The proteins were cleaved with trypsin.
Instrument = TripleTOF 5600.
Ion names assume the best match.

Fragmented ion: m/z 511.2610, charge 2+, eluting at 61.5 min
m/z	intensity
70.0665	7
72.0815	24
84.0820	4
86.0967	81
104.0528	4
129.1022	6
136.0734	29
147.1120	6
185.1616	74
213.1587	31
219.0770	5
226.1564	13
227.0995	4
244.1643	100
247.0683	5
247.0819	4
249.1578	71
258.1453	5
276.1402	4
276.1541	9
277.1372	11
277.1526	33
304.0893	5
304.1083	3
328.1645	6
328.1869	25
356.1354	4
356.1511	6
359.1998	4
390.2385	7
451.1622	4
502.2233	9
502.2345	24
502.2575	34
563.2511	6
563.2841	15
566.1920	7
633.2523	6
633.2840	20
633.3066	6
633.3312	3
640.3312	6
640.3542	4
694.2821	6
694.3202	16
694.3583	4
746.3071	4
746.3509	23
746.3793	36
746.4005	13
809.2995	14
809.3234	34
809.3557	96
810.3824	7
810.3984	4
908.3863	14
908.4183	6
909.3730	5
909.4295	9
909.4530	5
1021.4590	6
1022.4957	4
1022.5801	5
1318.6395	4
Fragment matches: Imm-P = 70.0665, Imm-V = 72.0815, Imm-K-NH3 = 84.0820, Imm-L/I = 86.0967, Imm-M = 104.0528, y1-H2O = 129.1022, y1 = 147.1120, a2 = 185.1616, b2 = 213.1587, y2-H2O = 226.1564, y2 = 244.1643, b3 = 328.1869, y3 = 359.1998, internal DMGF = 451.1622, parent-H2O(2+) = 502.2575, y5 = 563.2841, y6 = 694.3202, y7 = 809.3557, y8 = 908.4183
Rank 1: LVDMGFDPK
Estimated probability: 99%
Other possibilities: n/a
Monoisotopic mass: 1020.4950 Da; Mass error: +12.2 ppm; Share of listed intensity explained: 52%; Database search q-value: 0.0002; Protein: ATPase AAA-2 domain protein (Lreu_1327, A5VL60); Protein positions: 671-679; Measured neutral mass: 1020.507 Da
Probably mixed in: LYLMPEEK, 2+, precursor 511.76. Ions: y2 = 276.1541, b2 = 277.1526, b3 = 390.2385, y5 = 633.2840, y6 = 746.3793, y7 = 909.4295